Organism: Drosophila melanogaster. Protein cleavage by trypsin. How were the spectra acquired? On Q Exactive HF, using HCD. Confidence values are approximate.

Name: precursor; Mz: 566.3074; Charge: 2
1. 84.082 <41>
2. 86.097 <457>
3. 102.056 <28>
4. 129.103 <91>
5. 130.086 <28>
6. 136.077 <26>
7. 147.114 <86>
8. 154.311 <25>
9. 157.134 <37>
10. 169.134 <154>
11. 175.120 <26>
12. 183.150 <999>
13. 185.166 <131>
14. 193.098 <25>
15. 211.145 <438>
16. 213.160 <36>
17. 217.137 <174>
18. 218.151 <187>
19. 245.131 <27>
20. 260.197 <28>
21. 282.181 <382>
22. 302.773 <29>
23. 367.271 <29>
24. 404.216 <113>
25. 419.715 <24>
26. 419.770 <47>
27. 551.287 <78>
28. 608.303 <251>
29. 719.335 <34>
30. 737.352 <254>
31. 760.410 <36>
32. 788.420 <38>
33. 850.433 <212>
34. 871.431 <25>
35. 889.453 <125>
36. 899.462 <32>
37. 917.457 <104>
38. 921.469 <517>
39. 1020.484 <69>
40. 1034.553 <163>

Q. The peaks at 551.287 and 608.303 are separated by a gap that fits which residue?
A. Between the peaks lies a gap of 57.016, matching glycine (G), for which the residue mass is 57.021.

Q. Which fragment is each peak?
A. 147.114 y1 +K, 218.151 y2 +A, 404.216 y4 +GE, 551.287 y5 +F, 608.303 y6 +G, 737.352 y7 +E, 850.433 y8 +I, 921.469 y9 +A, 1034.553 y10 +L, 211.145 b2 +PL, 282.181 b3 +A, 129.103 y1-18, 130.086 y1-17, 719.335 y7-18, 183.150 a2, 84.082 immonium K-17, 86.097 immonium L/I, 102.056 immonium E

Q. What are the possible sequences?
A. PLAIEGFGEAK, 99%

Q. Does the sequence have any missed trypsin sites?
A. No site was missed.

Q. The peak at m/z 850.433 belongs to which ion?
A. Assignment for m/z 850.433: y8, i.e. the last 8 residues (IEGFGEAK), charge 1+.

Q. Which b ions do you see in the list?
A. b2 and b3.